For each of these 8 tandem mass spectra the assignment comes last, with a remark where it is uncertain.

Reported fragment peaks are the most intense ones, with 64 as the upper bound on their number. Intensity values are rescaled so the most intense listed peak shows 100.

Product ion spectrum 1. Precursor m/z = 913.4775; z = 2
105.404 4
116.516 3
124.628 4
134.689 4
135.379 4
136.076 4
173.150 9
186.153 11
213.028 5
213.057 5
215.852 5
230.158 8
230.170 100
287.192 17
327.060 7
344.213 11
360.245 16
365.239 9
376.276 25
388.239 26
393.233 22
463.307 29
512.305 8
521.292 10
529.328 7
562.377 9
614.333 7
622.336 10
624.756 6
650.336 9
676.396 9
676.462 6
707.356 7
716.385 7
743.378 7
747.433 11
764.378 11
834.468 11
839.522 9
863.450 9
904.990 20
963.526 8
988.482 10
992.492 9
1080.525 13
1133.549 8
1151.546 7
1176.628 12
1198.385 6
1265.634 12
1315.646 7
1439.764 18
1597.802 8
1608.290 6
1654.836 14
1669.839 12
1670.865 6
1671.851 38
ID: (tmt)-YQEGGVESAFH(ox)K(tmt)
Est. probability: 90%
Labelled peaks: 136.076 = Y immonium, 230.170 = whole tag, 365.239 = a1, 376.276 = y1, 393.233 = b1, 512.305 = y2-NH3, 521.292 = b2, 529.328 = y2, 622.336 = a3, 650.336 = b3, 676.396 = y3, 707.356 = b4, 747.433 = y4, 764.378 = b5, 834.468 = y5, 863.450 = b6, 992.492 = b7, 1176.628 = y9

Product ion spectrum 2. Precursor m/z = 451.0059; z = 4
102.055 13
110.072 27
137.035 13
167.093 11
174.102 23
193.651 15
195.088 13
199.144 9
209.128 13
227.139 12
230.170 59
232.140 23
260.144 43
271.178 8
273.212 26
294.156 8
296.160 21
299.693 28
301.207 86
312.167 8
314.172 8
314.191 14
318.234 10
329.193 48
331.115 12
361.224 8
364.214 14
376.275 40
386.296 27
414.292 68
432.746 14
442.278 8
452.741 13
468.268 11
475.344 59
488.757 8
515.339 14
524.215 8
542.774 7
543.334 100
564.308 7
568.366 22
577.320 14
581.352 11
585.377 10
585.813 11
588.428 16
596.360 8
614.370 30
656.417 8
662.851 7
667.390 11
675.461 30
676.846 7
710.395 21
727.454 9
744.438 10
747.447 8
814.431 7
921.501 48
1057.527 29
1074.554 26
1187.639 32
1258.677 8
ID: (tmt)-AIEALH(ox)GHELRPGR
Est. probability: 90%
Labelled peaks: 102.055 = E immonium, 110.072 = H immonium, 167.093 = GH-CO internal, 195.088 = GH internal, 230.170 = whole tag, 232.140 = y2, 273.212 = a1, 296.160 = IEA-H2O internal, 299.693 = y5(2+), 301.207 = b1, 312.167 = y3-NH3, 314.172 = IEA internal, 329.193 = y3, 364.214 = y6(2+), 386.296 = a2, 414.292 = b2, 432.746 = y7(2+), 452.741 = y8-NH3(2+), 468.268 = y4-NH3, 515.339 = a3, 543.334 = b3, 581.352 = y5-NH3, 585.813 = y10-NH3(2+), 596.360 = b4-H2O, 614.370 = b4, 710.395 = y6-NH3, 727.454 = b5, 921.501 = y8, 1057.527 = y9-NH3, 1074.554 = y9, 1187.639 = y10, 1258.677 = y11

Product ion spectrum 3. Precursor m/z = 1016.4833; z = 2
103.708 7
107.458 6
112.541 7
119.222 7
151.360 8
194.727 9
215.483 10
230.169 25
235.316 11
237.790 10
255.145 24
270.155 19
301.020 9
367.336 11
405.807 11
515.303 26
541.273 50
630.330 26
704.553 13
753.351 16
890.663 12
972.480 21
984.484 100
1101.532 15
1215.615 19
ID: (tmt)-GIDDNLDEIPDGEM(ox)PR picked at isotope +1
Est. probability: 60%
Alternatives: (tmt)-GIDDNLDEIP(ox)DGEMPR picked at isotope +1, 20%
Too few site-determining ions to place the modification firmly.
Labelled peaks under the best match: 230.169 = whole tag, 255.145 = y2-NH3, 515.303 = b3, 541.273 = y5-CH4SO, 630.330 = b4, 753.351 = y7-CH4SO, 972.480 = b7, 1101.532 = b8

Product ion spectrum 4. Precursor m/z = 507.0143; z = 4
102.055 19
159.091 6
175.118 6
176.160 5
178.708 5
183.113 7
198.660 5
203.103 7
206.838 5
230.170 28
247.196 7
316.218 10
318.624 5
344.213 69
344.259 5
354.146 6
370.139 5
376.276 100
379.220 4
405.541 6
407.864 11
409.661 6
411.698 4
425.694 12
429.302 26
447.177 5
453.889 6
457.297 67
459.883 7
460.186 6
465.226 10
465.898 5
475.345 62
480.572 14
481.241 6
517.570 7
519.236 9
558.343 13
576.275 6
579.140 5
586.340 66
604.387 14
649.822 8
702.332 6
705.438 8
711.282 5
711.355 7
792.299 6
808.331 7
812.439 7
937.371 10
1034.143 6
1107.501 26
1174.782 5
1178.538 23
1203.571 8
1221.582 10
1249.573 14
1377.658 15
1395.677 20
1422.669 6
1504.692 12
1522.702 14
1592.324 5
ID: (tmt)-NLEPEWAAAATEVK(tmt) with a calcium ion in place of two protons (+37.947 Da) (unlocalised)
Est. probability: 90%
Labelled peaks: 102.055 = E immonium, 159.091 = W immonium, 230.170 = whole tag, 316.218 = a1, 344.213 = b1, 376.276 = y1, 429.302 = a2, 457.297 = b2, 475.345 = y2, 558.343 = a3, 586.340 = b3, 604.387 = y3, 705.438 = y4, 711.355 = y11-H2O(2+), 1107.501 = b7, 1178.538 = b8, 1221.582 = a9, 1249.573 = b9, 1422.669 = y11-NH3

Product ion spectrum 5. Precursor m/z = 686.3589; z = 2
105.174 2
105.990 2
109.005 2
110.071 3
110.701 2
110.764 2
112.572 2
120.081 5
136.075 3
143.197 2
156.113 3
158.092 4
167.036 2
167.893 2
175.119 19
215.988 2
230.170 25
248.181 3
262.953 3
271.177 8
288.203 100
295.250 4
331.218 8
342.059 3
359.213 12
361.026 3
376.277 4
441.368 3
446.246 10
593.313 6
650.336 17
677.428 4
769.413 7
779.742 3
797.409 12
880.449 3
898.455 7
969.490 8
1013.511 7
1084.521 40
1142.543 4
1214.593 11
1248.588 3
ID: (tmt)-ESFGFTADLR
Est. probability: 99%
Labelled peaks: 120.081 = F immonium, 158.092 = y1-NH3, 175.119 = y1, 230.170 = whole tag, 271.177 = y2-NH3, 288.203 = y2, 331.218 = a1, 359.213 = b1, 446.246 = b2, 593.313 = b3, 650.336 = b4, 769.413 = a5, 797.409 = b5, 880.449 = b6-H2O, 898.455 = b6, 969.490 = b7, 1013.511 = y9, 1084.521 = b8

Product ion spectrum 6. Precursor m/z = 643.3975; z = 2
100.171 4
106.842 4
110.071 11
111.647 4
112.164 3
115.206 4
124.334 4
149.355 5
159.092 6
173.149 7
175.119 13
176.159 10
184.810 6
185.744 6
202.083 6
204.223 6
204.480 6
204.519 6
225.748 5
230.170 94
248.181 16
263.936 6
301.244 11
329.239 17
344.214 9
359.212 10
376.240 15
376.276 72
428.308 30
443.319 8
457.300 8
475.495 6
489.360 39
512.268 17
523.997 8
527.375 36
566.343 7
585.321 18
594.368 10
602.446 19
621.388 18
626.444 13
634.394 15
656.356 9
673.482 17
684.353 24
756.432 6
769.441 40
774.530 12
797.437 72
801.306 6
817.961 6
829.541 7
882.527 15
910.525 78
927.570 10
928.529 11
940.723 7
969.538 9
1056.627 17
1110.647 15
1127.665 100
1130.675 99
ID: (tmt)-EH(ox)TALLK(tmt)
Est. probability: 90%
Labelled peaks: 110.071 = H immonium, 230.170 = whole tag, 359.212 = b1, 376.276 = y1, 489.360 = y2, 512.268 = b2, 585.321 = a3, 602.446 = y3, 634.394 = precursor-H2O(2+), 656.356 = a4, 673.482 = y4, 684.353 = b4, 769.441 = a5, 774.530 = y5, 797.437 = b5, 882.527 = a6, 910.525 = b6

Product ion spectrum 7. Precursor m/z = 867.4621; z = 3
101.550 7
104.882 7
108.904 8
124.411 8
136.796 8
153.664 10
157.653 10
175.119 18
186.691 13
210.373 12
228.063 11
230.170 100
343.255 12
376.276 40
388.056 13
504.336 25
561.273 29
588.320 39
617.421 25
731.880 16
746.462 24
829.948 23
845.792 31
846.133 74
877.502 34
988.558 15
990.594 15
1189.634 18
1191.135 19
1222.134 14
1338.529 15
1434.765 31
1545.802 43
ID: (tmt)-ESDK(tmt)QETWM(ox)LMELQK(tmt) picked at isotope +1
Est. probability: 90%
Alternatives: (tmt)-ESDK(tmt)QETW(ox)MLMELQK(tmt) picked at isotope +1, 5%
Too few site-determining ions to place the modification firmly.
Labelled peaks under the best match: 230.170 = whole tag, 376.276 = y1, 504.336 = y2, 561.273 = b3, 588.320 = b6(2+), 617.421 = y3, 731.880 = b8(2+), 746.462 = y4, 845.792 = precursor-CH4SO(3+), 846.133 = precursor-CH4SO(3+) iso1, 877.502 = y5, 990.594 = y6, 1545.802 = b9-CH4SO

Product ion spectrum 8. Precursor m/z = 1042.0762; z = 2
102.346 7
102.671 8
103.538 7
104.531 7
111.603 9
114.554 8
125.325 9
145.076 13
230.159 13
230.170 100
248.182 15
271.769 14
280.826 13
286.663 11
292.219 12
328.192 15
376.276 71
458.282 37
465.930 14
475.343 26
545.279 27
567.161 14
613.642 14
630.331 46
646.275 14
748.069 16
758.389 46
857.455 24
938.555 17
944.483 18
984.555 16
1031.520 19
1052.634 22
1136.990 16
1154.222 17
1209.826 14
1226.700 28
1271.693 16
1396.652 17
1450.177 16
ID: (tmt)-LDGDQVSSPH(ox)DVLVK(tmt)
Est. probability: 45%
Alternatives: (tmt)-LDGDQVSSP(ox)HDVLVK(tmt), 30%
Too few site-determining ions to place the modification firmly.
Labelled peaks under the best match: 230.170 = whole tag, 376.276 = y1, 458.282 = b2, 475.343 = y2, 630.331 = b4, 758.389 = b5, 857.455 = b6, 938.555 = y6-NH3, 944.483 = b7, 1031.520 = b8, 1052.634 = y7, 1226.700 = y9, 1396.652 = b11

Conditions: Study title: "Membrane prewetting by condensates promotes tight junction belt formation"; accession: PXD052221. Species of origin: Canis lupus familiaris. Digestion protease: trypsin. MS used: Orbitrap Fusion Lumos.